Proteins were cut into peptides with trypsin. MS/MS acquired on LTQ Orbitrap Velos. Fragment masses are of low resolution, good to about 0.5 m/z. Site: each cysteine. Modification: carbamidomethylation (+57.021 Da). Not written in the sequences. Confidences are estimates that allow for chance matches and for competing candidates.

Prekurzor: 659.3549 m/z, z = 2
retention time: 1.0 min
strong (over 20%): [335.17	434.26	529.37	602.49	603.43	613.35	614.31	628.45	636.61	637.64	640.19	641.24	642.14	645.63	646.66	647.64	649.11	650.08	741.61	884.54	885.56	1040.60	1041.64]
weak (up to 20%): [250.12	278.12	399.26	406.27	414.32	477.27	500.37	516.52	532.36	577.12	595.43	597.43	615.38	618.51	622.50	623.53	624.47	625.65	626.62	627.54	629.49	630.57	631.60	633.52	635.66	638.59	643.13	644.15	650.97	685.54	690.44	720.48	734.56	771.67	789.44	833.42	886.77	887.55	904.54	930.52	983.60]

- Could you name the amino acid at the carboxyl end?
  Lysine, written K.

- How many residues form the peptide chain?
  12 residues in total.

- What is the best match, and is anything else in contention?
  NYGVEIIDGPLK, 0.99

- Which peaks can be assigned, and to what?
  250.12  a2
278.12  b2
335.17  b3
406.27  a4
414.32  y4
434.26  b4
529.37  y5
602.49  y11²⁺
789.44  b7
884.54  y8
885.56  y8 M+1
904.54  b8
983.60  y9
1040.60  y10
1041.64  y10 M+1

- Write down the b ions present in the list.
  b2, b3, b4, b7 and b8.

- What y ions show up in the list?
  y4, y5, y8, y9, y10 and y11.

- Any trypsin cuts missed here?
  None were missed.

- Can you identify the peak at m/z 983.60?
  m/z 983.60 represents y9, namely the last 9 residues (VEIIDGPLK), charge 1+.